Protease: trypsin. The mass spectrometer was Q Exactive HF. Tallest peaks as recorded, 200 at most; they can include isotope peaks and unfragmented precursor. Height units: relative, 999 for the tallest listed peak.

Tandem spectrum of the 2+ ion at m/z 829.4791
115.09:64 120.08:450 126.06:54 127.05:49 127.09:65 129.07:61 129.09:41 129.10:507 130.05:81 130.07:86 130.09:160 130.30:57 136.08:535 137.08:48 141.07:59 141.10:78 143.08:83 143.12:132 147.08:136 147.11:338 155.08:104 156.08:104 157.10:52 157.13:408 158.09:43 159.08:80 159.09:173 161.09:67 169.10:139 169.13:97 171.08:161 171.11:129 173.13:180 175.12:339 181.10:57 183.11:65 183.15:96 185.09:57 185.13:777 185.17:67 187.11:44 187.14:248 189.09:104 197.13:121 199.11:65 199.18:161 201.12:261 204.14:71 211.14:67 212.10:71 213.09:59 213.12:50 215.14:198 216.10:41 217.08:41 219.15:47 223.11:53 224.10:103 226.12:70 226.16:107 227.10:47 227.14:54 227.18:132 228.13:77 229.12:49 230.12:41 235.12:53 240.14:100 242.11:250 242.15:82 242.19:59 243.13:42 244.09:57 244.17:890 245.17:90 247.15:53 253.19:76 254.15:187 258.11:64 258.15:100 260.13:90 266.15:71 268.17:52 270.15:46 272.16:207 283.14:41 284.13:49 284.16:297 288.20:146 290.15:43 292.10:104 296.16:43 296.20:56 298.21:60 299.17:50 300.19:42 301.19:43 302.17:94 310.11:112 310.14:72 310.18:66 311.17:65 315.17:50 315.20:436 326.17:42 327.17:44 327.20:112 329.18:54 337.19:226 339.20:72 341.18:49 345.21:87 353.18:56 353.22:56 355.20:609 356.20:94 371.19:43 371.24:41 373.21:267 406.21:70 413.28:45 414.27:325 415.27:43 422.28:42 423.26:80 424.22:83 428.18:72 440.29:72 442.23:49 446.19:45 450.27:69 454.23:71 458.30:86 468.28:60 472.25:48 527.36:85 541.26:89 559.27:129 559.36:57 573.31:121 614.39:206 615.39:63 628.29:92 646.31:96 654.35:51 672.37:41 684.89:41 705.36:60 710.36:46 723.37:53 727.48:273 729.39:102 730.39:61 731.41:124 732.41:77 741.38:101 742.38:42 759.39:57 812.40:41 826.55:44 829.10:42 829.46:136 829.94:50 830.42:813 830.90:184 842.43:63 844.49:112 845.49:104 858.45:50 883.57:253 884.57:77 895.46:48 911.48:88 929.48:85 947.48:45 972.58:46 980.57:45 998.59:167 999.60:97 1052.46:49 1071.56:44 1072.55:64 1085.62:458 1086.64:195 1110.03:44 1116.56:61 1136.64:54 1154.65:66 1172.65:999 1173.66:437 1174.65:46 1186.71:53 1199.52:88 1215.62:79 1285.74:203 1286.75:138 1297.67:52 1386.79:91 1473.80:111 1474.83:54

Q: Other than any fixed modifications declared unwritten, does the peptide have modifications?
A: No modification to report.

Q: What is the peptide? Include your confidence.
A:
* IASTLSSDGVLSIVAPK [very high]

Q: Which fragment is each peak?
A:
y1 +K: 147.11
y2 +P: 244.17
y3 +A: 315.20
y4 +V: 414.27
y5 +I: 527.36
y6 +S: 614.39
y7 +L: 727.48
y8 +V: 826.55
y9 +G: 883.57
y10 +D: 998.59
y11 +S: 1085.62
y12 +S: 1172.65
y13 +L: 1285.74
y14 +T: 1386.79
y15 +S: 1473.80
b2 +IA: 185.13
b3 +S: 272.16
b4 +T: 373.21
y1-H2O: 129.10
y1-NH3: 130.09
y2-H2O: 226.16
y2-NH3: 227.14
y10-H2O: 980.57
y12-H2O: 1154.65
y14-H2O++: 684.89
b3-H2O: 254.15
b4-H2O: 355.20
b5-H2O: 468.28
a2: 157.13
a4: 345.21
int. AS-H2O: 141.07
int. AP-CO: 141.10
int. VA-CO: 143.12
int. GV: 157.10
int. AS: 159.08
int. ST-CO: 161.09
int. AP: 169.10
int. ST-H2O: 171.08
int. VA: 171.11
int. LS-CO: 173.13
int. LS-H2O: 183.11
int. TL-CO: 187.14
int. ST: 189.09
int. TL-H2O: 197.13
int. LS: 201.12
int. TL: 215.14
int. AST-H2O: 242.11
int. AST: 260.13
int. VAP: 268.17
int. STL-H2O: 284.16
int. VLS: 300.19
int. STL: 302.17
int. VLSI: 413.28
y2 isotope: 245.17
b4-H2O isotope: 356.20
y6 isotope: 615.39
y9 isotope: 884.57
y10 isotope: 999.60
y12 isotope: 1173.66
y12 2nd isotope: 1174.65
y13 isotope: 1286.75

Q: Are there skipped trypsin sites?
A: None were missed.

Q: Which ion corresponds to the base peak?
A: m/z 1172.65 is labelled y12, which refers to the last 12 residues (SSDGVLSIVAPK), charge 1+.

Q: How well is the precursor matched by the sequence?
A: Referenced to the computed m/z of 829.4722, the error is +8.3 ppm.